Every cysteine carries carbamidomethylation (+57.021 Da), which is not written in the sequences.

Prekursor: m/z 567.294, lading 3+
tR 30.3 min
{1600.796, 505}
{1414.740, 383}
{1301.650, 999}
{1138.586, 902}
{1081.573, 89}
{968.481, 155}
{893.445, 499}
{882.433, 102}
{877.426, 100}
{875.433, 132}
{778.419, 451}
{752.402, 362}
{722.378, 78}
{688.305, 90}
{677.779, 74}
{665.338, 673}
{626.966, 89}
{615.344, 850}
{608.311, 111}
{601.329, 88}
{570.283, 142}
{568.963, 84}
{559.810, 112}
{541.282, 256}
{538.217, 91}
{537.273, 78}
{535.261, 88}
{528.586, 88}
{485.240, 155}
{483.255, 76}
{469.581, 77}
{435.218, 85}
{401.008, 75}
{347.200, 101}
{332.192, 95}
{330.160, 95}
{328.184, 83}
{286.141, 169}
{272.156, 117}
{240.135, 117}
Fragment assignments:
1301.650	y13
1138.586	y12
615.344	y7
1600.796	y16
1414.740	y14
752.402	y8
541.282	y11^2
286.141	b3
968.481	y10
332.192	y4
1081.573	y11
Likeliest peptide: VGELYGLSEHPSVAGGK - 0.99
Elemental formula: C75H118N20O25
Explained intensity: 53%
Bond coverage: 9 of 16
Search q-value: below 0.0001
Precursor neutral mass: 1698.860 Da

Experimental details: The sample was taken from Caulobacter vibrioides NA1000. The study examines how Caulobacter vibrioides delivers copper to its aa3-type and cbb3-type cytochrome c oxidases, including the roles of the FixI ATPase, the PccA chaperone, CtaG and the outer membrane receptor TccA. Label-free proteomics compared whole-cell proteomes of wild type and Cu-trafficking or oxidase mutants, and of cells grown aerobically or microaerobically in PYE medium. The sample: strain: NA1000; material: whole cells. For digestion, trypsin was used. Mass spectrometer used: timsTOF Pro.